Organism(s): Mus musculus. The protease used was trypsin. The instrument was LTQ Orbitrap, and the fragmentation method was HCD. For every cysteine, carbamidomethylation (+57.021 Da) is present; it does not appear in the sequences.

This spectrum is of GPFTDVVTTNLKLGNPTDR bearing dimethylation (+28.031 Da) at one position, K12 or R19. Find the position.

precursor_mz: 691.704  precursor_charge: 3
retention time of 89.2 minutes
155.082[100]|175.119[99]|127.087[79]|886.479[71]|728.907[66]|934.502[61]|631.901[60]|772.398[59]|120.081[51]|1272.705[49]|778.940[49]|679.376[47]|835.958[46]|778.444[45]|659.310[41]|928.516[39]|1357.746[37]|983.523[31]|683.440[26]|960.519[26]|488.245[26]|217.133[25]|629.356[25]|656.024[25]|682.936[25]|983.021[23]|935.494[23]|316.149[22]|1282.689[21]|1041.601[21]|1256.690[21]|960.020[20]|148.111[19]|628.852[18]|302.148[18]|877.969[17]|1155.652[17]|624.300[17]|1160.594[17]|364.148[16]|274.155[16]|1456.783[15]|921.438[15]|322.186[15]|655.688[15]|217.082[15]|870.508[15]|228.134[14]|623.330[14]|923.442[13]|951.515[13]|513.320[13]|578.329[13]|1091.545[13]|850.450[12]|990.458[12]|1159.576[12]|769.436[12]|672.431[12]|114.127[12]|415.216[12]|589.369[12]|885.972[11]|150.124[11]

On the basis of y1 at 175.119, y6 at 659.310 and y7 at 772.398, the site that fits is K12, not R19. The modified residue is K12: GPFTDVVTTNLK[+28.0313]LGNPTDR.

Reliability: good
Matched peaks:
- 120.081: Imm-F
- 127.087: a2
- 155.082: b2
- 175.119: y1
- 217.082: internal TD
- 228.134: internal NL
- 274.155: a3
- 302.148: b3
- 316.149: internal TDV
- 364.148: internal FTD
- 415.216: internal TDVV
- 488.245: y4
- 578.329: y10(2+)
- 628.852: y11(2+)
- 629.356: y11(2+)+i
- 659.310: y6
- 679.376: y12(2+)
- 728.907: y13(2+)
- 769.436: y14-18(2+)
- 772.398: y7
- 778.444: y14(2+)
- 778.940: y14(2+)+i
- 835.958: y15(2+)
- 877.969: y16-17(2+)
- 886.479: y16(2+)
- 928.516: y8
- 951.515: y17-17(2+)
- 960.020: y17(2+)
- 960.519: y17(2+)+i
- 1041.601: y9
- 1155.652: y10
- 1256.690: y11
- 1357.746: y12